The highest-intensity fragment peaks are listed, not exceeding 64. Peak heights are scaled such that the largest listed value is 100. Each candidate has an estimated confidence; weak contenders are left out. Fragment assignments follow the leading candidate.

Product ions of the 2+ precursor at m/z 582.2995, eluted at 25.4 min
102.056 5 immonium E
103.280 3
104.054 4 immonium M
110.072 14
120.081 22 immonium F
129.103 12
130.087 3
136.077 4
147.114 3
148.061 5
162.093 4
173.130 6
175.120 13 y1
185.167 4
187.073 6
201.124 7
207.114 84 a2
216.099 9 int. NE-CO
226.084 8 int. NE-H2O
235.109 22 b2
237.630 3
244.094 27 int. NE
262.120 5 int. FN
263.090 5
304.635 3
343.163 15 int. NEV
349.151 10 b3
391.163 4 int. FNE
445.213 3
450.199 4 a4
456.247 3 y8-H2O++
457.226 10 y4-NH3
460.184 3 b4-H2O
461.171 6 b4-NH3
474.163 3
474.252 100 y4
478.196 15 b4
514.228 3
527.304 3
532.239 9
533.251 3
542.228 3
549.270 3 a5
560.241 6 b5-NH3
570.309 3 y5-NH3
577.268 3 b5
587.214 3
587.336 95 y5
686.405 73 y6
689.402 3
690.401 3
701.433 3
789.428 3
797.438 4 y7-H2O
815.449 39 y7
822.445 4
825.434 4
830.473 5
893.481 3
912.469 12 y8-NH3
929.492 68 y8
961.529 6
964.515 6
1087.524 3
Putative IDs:
1. SFNEVLPMAR, confident, 99%
Precursor error: +3.4 ppm
Intensity explained: 82%
Bonds covered: 6 of 9
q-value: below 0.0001
Source protein: Glycosyl transferase 2 (DEACI_0190, A0A8S0WKS4)
Protein positions: 22-31
Protein's organism: Acididesulfobacillus acetoxydans
Neutral mass: 1162.584 Da
Residues whose order the peaks leave open: S1-F2, P7-A9

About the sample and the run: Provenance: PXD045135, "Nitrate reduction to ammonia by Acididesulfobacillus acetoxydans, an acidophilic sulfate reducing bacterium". Sample organism: Acididesulfobacillus acetoxydans. Recorded for this sample: strain: DSM 29876; material: cells; medium: anoxic basal medium with glycerol and yeast extract; time: mid-exponential phase; treatment: nitrate as electron acceptor (20 mM nitrate). The proteins had been digested by trypsin. MS/MS on Orbitrap Exploris 480, fragmentation by HCD.